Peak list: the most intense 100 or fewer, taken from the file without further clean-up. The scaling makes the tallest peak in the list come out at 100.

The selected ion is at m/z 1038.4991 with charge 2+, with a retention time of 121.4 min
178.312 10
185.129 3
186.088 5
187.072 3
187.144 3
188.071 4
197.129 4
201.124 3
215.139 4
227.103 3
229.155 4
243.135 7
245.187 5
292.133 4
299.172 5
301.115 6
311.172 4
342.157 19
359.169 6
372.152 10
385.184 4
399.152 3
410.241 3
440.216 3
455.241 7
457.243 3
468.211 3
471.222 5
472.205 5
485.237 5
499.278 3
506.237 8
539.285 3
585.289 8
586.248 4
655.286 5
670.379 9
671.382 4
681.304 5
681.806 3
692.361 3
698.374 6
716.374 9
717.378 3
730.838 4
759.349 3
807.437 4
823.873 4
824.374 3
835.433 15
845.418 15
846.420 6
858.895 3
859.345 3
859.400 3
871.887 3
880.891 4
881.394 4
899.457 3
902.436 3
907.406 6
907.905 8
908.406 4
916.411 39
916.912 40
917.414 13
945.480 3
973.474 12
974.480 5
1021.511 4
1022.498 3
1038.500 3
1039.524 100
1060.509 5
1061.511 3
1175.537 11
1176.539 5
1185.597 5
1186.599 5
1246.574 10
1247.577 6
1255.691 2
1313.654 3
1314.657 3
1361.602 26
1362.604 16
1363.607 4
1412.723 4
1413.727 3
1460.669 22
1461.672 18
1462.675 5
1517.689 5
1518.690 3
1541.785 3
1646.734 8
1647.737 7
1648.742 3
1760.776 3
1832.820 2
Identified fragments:
- y2 +LL, 245.187
- b3 +DSR, 359.169
- b4 +F, 506.237
- b6 +PL, 716.374
- b7 +E, 845.418
- b8 +G, 902.436
- b9 +A, 973.474
- b10 +S, 1060.509
- b11 +D, 1175.537
- b12 +A, 1246.574
- b13 +D, 1361.602
- b13^2, 681.304
- b14 +V, 1460.669
- b14^2, 730.838
- b15 +G, 1517.689
- b15^2, 759.349
- b16 +E, 1646.734
- b16^2, 823.873
- b17 +N, 1760.776
- b17^2, 880.891
- b18^2 +A, 916.411
- b17-H2O^2, 871.887
- b18-H2O^2, 907.406
- b18-NH3^2, 907.905
- a9, 945.480
- p^2, 1038.500
- internal AL, 185.129
- internal NA, 186.088
- internal EG, 187.072
- internal LE-CO, 215.139
- internal LE, 243.135
- internal NAL, 299.172
- internal GEN, 301.115
- internal GENA, 372.152
- b13^2 iso1, 681.806
- b6 iso1, 717.378
- b16^2 iso1, 824.374
- b7 iso1, 846.420
- b17^2 iso1, 881.394
- b18-NH3^2 iso1, 908.406
- b18^2 iso1, 916.912
- b18^2 iso2, 917.414
- b9 iso1, 974.480
- b10 iso1, 1061.511
- b11 iso1, 1176.539
- b12 iso1, 1247.577
- b13 iso1, 1362.604
- b13 iso2, 1363.607
- b14 iso1, 1461.672
- b14 iso2, 1462.675
- b15 iso1, 1518.690
- b16 iso1, 1647.737
- b16 iso2, 1648.742
Top hit: DSRFPLEGASDADVGENALL (confidence 99%)
PTMs: none; Molecular formula: C88H138N24O34; Calculated mass: 2074.9807 Da; Intensity explained: 58%; Backbone bonds with an ion: 15 of 19; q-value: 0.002; Order not shown by the fragments: D1-R3, P5-L6

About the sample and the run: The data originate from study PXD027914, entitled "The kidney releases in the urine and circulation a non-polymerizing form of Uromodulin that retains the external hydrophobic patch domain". Sample from Homo sapiens. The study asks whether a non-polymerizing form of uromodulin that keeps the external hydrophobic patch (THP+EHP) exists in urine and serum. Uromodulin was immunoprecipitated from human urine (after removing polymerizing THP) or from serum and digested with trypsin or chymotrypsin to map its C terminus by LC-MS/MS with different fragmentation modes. Sample details: method: Orbitrap Fusion Lumos, chymotrypsin digest, EThcD. Proteolysis: chymotrypsin. Precursor fragmentation: HCD.